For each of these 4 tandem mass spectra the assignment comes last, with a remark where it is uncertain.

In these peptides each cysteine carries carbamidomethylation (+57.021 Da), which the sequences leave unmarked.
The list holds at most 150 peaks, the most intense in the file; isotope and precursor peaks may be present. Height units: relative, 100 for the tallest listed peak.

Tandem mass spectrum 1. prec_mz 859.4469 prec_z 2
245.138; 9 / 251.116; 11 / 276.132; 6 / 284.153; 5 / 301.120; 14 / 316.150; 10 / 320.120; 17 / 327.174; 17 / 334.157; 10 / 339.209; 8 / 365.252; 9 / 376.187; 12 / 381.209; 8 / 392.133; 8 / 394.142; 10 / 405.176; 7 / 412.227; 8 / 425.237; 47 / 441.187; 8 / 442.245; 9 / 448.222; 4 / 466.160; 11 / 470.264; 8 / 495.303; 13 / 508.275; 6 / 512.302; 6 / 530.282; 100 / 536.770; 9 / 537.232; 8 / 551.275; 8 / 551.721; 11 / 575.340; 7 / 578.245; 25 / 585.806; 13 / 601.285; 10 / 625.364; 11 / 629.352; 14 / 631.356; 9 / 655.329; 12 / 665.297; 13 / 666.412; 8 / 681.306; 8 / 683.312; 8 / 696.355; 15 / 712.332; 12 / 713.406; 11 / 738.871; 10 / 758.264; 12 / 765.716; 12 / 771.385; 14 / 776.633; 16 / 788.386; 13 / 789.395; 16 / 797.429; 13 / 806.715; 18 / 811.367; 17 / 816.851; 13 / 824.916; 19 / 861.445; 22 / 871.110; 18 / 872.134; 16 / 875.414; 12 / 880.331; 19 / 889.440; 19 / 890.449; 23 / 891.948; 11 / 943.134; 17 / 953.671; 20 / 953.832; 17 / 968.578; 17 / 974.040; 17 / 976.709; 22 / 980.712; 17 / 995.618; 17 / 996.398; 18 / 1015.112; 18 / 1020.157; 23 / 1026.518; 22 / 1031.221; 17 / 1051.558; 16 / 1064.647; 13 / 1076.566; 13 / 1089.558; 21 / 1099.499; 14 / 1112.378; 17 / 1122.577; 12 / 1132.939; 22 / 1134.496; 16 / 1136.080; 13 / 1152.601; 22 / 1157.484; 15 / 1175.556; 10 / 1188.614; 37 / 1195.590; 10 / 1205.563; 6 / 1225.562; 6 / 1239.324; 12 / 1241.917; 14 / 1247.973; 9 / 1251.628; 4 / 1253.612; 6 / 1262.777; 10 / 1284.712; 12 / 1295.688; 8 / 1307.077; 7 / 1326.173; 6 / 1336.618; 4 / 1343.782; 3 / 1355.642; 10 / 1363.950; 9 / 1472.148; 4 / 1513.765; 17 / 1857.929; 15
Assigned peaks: y3-H2O+ = 316.15; y3+ = 334.16; b3+ = 376.19; y5+ = 530.28; b5+ = 578.25; y6+ = 629.35; b7+ = 788.39; b8+ = 889.44; b10+ = 1089.56; b11+ = 1188.61; b14+ = 1513.77
Ranking:
1) LFDSDPITVTVPVEVS	99%
Protein: Clusterin (CLU, P10909)

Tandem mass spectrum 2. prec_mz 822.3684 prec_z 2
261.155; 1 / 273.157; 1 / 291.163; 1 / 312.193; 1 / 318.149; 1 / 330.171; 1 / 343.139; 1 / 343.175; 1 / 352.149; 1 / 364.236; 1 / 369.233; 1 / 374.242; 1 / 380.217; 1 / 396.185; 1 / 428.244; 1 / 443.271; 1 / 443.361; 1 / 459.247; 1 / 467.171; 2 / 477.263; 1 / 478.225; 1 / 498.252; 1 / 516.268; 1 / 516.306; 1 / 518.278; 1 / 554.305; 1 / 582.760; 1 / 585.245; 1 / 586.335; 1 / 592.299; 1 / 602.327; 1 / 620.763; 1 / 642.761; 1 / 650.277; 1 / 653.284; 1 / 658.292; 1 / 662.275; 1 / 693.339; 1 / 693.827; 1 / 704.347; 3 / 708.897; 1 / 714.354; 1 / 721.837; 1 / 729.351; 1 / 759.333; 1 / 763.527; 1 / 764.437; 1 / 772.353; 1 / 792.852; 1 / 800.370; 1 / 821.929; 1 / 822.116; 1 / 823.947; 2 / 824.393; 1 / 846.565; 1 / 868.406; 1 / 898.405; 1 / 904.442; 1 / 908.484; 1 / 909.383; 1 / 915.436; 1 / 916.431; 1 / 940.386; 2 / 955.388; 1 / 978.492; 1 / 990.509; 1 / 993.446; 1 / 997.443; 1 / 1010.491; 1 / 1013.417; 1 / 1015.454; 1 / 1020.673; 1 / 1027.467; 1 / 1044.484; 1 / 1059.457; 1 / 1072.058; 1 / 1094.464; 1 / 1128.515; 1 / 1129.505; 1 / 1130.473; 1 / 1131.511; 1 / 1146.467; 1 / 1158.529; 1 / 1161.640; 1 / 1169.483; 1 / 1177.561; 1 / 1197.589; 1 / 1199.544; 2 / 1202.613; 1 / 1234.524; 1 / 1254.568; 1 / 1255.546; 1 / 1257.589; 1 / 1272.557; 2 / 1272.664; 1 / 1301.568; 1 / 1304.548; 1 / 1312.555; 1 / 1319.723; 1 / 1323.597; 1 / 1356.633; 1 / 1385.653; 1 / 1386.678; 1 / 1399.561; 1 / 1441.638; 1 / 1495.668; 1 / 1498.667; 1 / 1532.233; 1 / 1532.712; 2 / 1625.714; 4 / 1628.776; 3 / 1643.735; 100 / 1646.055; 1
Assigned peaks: b3+ = 352.15; y3+ = 459.25; b4+ = 467.17; y4+ = 516.27; y6+ = 704.35; b9+ = 940.39; y9+ = 993.45; y11+ = 1177.56; b13-H2O+ = 1304.55; prec+ = 1643.74
Ranking:
1) SLEDALSSDTSGHFR, carrying a sodium ion in place of a proton (+21.982 Da) at an undetermined site	40%

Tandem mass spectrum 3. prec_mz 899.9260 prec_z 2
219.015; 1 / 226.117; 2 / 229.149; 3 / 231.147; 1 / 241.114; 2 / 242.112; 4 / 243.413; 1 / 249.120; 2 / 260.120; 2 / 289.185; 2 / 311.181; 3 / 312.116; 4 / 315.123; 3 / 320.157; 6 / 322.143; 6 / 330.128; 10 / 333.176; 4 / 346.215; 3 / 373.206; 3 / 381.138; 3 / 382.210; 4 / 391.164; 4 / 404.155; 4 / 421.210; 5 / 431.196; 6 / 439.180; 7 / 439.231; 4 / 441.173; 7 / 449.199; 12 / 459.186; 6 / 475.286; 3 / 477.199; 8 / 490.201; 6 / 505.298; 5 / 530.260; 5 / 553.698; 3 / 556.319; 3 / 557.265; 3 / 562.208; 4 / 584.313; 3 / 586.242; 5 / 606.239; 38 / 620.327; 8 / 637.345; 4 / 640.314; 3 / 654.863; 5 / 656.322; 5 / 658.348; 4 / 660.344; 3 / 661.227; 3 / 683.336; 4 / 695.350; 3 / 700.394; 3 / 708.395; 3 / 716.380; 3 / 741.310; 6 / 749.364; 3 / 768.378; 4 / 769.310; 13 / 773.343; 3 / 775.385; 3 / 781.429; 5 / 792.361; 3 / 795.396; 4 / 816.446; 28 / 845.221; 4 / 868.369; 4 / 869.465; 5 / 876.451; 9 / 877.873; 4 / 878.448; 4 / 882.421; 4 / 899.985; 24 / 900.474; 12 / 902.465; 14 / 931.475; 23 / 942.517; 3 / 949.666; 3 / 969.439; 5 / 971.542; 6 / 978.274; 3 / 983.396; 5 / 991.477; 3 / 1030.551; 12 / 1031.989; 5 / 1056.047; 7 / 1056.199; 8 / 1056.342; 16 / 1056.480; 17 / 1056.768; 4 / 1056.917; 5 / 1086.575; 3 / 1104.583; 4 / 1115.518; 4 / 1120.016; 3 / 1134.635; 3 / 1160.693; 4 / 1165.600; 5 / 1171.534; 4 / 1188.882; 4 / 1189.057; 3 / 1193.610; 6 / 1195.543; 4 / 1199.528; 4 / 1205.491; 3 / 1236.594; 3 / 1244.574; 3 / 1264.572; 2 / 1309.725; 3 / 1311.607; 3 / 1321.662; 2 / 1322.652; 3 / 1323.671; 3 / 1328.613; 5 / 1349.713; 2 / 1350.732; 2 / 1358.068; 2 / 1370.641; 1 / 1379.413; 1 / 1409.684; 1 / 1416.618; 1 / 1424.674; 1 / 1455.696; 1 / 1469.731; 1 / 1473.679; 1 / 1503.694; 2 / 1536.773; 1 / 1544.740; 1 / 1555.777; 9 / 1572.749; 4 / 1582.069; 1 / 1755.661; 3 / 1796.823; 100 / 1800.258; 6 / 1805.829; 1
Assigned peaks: b3-H2O+ = 312.12; b3+ = 330.13; b4-H2O+ = 459.19; b4+ = 477.20; y5+ = 505.30; b5+ = 606.24; y6+ = 620.33; a6+ = 741.31; b6+ = 769.31; y8+ = 816.45; b7+ = 868.37; y9+ = 931.48; b8+ = 983.40; y10+ = 1030.55; y11+ = 1193.61; y12+ = 1322.65; y13+ = 1469.73
Ranking:
1) [Delta:H(2)C(2)]-TDSFEYVDPVDGTVTK	90%
Protein: Phosphoglucomutase-like protein 5 (PGM5, Q15124)

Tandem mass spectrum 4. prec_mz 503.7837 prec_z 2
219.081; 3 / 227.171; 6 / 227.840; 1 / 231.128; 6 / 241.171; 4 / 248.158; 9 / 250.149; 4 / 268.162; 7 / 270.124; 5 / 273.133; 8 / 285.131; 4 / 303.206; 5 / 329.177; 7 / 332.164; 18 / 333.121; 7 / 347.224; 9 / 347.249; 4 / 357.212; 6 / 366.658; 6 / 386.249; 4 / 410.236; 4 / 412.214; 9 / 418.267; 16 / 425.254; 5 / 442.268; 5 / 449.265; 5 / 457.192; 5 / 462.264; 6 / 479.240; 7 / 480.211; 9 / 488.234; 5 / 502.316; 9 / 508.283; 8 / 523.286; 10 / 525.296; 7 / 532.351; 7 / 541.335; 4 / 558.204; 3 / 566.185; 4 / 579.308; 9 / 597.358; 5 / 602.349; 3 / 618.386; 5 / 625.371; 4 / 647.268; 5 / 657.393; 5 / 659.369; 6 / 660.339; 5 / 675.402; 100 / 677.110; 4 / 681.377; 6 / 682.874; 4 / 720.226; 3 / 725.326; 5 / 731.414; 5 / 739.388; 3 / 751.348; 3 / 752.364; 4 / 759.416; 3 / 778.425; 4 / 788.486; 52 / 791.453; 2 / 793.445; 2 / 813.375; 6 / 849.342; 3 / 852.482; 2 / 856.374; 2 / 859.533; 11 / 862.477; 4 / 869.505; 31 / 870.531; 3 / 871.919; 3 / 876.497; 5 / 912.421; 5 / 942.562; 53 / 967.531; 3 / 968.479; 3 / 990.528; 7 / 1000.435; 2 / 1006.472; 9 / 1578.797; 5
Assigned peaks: b2+ = 219.08; y2+ = 248.16; b3+ = 332.16; y3+ = 347.22; y4+ = 418.27; y6+ = 618.39; y7-H2O+ = 657.39; b7+ = 660.34; y7+ = 675.40; a8+ = 731.41; b8+ = 759.42; y8+ = 788.49; y9+ = 859.53
Ranking:
1) M[Oxidation]ALGSLAVTK	99%
Protein: Transgelin (TAGLN, Q01995)

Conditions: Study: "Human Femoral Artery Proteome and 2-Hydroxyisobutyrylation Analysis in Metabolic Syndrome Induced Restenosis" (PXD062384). Sample origin: Homo sapiens. Digest: trypsin. MS used: timsTOF Pro. Processing: isotope clusters collapsed and converted to charge 1; other peaks left as measured.